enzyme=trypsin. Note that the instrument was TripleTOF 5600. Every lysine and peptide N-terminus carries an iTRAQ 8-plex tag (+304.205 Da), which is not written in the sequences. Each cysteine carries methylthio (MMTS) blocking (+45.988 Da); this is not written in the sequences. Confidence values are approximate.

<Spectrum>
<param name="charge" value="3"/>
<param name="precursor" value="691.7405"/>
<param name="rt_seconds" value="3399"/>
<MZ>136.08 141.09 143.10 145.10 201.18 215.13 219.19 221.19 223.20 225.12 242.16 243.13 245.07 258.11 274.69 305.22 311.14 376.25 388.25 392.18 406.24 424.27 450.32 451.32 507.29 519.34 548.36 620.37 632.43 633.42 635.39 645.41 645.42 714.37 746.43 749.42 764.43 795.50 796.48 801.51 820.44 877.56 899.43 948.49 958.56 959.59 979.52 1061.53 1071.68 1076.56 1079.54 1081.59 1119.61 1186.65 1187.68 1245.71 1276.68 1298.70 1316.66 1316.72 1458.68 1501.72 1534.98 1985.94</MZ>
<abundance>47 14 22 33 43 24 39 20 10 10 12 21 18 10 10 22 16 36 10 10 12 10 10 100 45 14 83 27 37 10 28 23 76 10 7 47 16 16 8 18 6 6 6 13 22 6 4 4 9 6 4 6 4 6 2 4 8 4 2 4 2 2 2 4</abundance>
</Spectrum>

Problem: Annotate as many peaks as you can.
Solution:
451.32 → y(1) +K
548.36 → y(2) +P
274.69 → y(2)^2
645.42 → y(3) +P
519.34 → b(2) +TL
632.43 → b(3) +I
795.50 → b(4) +Y
958.56 → b(5) +Y
1186.65 → b(7) +LD
392.18 → int. YLD
136.08 → immonium Y

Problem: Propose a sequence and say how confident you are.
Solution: TLIYYLDEIPPK 0.99

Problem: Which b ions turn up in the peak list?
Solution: b2, b3, b4, b5 and b7.

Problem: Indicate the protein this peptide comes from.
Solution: Tumor-associated calcium signal transducer 2 (TACSTD2, P09758), residues 256 to 267.